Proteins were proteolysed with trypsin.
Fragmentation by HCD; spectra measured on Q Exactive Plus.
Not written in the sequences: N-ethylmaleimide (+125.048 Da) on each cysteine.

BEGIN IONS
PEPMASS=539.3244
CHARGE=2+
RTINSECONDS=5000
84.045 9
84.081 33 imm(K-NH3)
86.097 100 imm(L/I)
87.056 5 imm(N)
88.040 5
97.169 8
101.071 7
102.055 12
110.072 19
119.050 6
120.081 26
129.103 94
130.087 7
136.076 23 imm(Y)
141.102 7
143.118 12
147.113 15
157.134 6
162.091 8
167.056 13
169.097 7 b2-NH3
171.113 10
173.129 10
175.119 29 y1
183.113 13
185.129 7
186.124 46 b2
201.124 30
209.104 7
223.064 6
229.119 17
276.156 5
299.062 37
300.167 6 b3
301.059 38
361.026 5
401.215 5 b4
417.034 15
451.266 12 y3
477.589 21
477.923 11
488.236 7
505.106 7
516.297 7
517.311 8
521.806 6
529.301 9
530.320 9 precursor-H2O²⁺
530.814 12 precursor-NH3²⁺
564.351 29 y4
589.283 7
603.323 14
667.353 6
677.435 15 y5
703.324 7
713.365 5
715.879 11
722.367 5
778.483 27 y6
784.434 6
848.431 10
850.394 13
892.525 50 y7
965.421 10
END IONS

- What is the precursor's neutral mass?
  First m/z − 1.00728, then × 2: 1076.634 Da.

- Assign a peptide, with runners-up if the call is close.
  GKNTILYIR
Match confidence: very strong

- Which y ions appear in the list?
  y1, y3, y4, y5, y6 and y7.

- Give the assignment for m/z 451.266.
  At m/z 451.266 the ion is y3, which denotes the last 3 residues (YIR), charge 1+.